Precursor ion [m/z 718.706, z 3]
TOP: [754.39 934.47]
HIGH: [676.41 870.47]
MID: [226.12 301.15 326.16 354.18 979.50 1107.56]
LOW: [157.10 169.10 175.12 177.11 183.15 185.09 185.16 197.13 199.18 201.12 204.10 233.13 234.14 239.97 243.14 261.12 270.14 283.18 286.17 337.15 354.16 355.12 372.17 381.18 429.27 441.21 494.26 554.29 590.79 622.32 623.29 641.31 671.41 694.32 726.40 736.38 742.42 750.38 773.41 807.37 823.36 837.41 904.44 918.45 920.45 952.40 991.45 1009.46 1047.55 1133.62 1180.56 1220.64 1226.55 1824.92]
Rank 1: FSHPTALPQQLPSQQLM[+15.9949]SK (confidence 99%)
Modifications: oxidation on M17 | Chemical formula: C95H152N26O29S | Calculated mass: 2153.0939 Da | Intensity explained: 58% | Backbone bonds with an ion: 12 of 18 | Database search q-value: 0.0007 | Protein: La-related protein 1 (Larp1, Q6ZQ58) | Residues: 556-574 | Observed mass: 2153.096 Da
Labelled peaks:
* 234.14 = y2+ +SK
* 381.18 = y3+ +M[+15.9949]
* 494.26 = y4+ +L
* 622.32 = y5+ +Q
* 750.38 = y6+ +Q
* 837.41 = y7+ +S
* 934.47 = y8+ +P
* 1047.55 = y9+ +L
* 372.17 = b3+ +FSH
* 641.31 = b6+ +PTA
* 754.39 = b7+ +L
* 979.50 = b9+ +PQ
* 1107.56 = b10+ +Q
* 1220.64 = b11+ +L
* 773.41 = y7-CH4SO+
* 870.47 = y8-CH4SO+
* 354.16 = b3-H2O+
* 623.29 = b6-H2O+
* 736.38 = b7-H2O+
* 726.40 = a7+
* 157.10 = PS-CO internal
* 185.09 = PS internal
* 226.12 = PQ internal
* 270.14 = PTA internal
* 354.18 = PQQ internal
* 441.21 = PSQQ internal
* 554.29 = PSQQL internal

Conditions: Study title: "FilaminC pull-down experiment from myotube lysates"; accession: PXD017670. Organisms in this study: Homo sapiens and Mus musculus. C2 myotube lysate incubated with Ni-NTA beads carrying His-tagged FLNc d1-3 or d18-21; elution in Laemmli buffer, SDS-PAGE, one band per lane, in-gel tryptic digest; nano-LC (µPAC C18, 1 h gradient) on Q Exactive Plus, HCD. Enzyme used for proteolysis: trypsin. Multiply charged fragments may be listed at their singly charged m/z, since the data were charge-deconvoluted.